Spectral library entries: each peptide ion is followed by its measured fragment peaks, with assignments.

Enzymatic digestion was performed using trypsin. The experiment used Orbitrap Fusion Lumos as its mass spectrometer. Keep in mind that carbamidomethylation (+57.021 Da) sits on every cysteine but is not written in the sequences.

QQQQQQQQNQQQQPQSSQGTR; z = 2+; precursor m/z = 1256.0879
MZ 101.071 h 4 assignment a_1
MZ 104.012 h 2
MZ 120.689 h 2
MZ 129.425 h 3
MZ 138.055 h 5
MZ 146.092 h 3
MZ 154.892 h 3
MZ 175.119 h 8 assignment y_1
MZ 204.088 h 4
MZ 239.114 h 7 assignment b_2-H2O
MZ 240.096 h 13 assignment b_2-NH3
MZ 257.125 h 11 assignment b_2
MZ 333.187 h 6 assignment y_3
MZ 351.127 h 4
MZ 367.171 h 7 assignment b_3-H2O
MZ 368.156 h 19 assignment b_3-NH3
MZ 376.724 h 3
MZ 385.183 h 11 assignment b_3
MZ 460.122 h 4
MZ 461.241 h 5 assignment y_4
MZ 479.189 h 4
MZ 483.040 h 3
MZ 495.233 h 6 assignment b_4-H2O
MZ 496.215 h 13 assignment b_4-NH3
MZ 513.243 h 7 assignment b_4
MZ 548.279 h 8 assignment y_5
MZ 607.246 h 4
MZ 610.266 h 4
MZ 624.268 h 5 assignment b_5-NH3
MZ 635.311 h 17 assignment y_6
MZ 641.310 h 4
MZ 735.309 h 5
MZ 752.342 h 6
MZ 843.401 h 4 assignment y_8-NH3
MZ 844.394 h 5
MZ 860.421 h 100 assignment y_8
MZ 971.464 h 4 assignment y_9-NH3
MZ 988.481 h 18 assignment y_9
MZ 1099.526 h 4
MZ 1116.548 h 8 assignment y_10
MZ 1117.533 h 7
MZ 1244.597 h 8 assignment y_11
MZ 1247.583 h 9 assignment parent-NH3(2+)
MZ 1250.560 h 4 assignment b_10-NH3
MZ 1372.647 h 5 assignment y_12
MZ 1487.703 h 5
Confidence in the match: 99%